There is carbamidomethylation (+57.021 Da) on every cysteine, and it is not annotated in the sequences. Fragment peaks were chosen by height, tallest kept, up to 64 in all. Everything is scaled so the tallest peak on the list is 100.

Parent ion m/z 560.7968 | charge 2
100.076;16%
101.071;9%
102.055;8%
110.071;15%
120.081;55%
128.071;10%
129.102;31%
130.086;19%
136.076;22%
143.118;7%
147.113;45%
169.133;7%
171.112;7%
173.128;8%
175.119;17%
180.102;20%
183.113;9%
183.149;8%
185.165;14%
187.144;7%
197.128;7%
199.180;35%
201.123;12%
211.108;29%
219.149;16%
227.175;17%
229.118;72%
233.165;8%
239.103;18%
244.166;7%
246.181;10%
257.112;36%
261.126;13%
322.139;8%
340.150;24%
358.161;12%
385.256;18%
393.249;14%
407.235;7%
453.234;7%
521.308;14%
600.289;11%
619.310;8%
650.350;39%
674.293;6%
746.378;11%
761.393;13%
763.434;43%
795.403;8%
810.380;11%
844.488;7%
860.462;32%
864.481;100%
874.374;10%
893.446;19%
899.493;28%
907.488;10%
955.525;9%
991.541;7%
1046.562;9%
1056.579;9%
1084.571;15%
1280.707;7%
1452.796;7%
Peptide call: [Delta:H(2)C(2)]-ETTLEQFVK
Estimated probability: 85%
Explained intensity: 51% | Precursor neutral mass: 1119.579 Da | Order taken from the database: E1-T2
Explained peaks: 147.113 is y1, 246.181 is y2, 393.249 is y3, 521.308 is y4, 650.350 is y5, 763.434 is y6, 864.481 is y7, 257.112 is b2, 358.161 is b3, 600.289 is b5, 129.102 is y1-H2O, 130.086 is y1-NH3, 239.103 is b2-H2O, 340.150 is b3-H2O, 453.234 is b4-H2O, 128.071 is a1, 229.118 is a2, 101.071 is immonium Q, 102.055 is immonium E, 120.081 is immonium F

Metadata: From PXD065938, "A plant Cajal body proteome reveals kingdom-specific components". Taxonomy: Nicotiana benthamiana. Experimental condition: material: leaf nuclear fractions and isolated Cajal bodies; extract: fluorescence-activated sorted nuclei and particles, crosslink reversed; method: label-free, Orbitrap Exploris 480, top20 HCD; pooled peak list. The digesting enzyme was trypsin. These are deconvoluted peaks, so an ion of higher charge, the precursor included, can appear at its 1+ m/z.